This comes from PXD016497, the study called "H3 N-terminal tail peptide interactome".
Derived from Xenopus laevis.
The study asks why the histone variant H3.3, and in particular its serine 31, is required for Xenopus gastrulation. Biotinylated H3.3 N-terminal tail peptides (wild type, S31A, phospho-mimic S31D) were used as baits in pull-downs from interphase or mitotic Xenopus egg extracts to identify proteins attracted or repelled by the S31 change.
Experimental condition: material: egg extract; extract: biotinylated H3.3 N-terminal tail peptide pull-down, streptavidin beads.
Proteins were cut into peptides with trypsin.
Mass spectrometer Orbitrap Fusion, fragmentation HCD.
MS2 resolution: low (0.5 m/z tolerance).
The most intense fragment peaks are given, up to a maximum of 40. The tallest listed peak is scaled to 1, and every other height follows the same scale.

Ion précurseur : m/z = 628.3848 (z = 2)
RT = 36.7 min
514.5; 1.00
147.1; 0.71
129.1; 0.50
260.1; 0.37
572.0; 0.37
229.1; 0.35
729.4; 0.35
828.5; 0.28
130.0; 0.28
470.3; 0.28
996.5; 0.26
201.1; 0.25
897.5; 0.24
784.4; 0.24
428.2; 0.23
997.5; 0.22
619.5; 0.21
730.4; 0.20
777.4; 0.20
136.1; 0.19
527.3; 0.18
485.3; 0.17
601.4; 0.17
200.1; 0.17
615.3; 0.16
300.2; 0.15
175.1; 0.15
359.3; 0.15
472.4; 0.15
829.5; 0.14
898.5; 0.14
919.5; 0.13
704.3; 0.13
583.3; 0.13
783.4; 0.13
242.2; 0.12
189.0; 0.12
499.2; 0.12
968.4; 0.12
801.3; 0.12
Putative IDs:
  LDAQVKEIVLK [almost certain]
Mods: none
Formula: C57H102N14O17
Precursor error: +0.2 ppm
Intensity explained: 72%
Bond coverage: 10 of 10
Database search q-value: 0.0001
Precursor neutral mass: 1254.755 Da
Matched peaks:
129.1,y1-H2O
147.1,y1
201.1,a2
229.1,b2
242.2,y2-H2O
260.1,y2
300.2,b3
359.3,y3
428.2,b4
472.4,y4
514.5,y9++
527.3,b5
572.0,y10++
583.3,y5-H2O
601.4,y5
619.5,prec-H2O++
729.4,y6
730.4,y6 isotope
784.4,b7
828.5,y7
829.5,y7 isotope
897.5,b8
898.5,b8 isotope
996.5,b9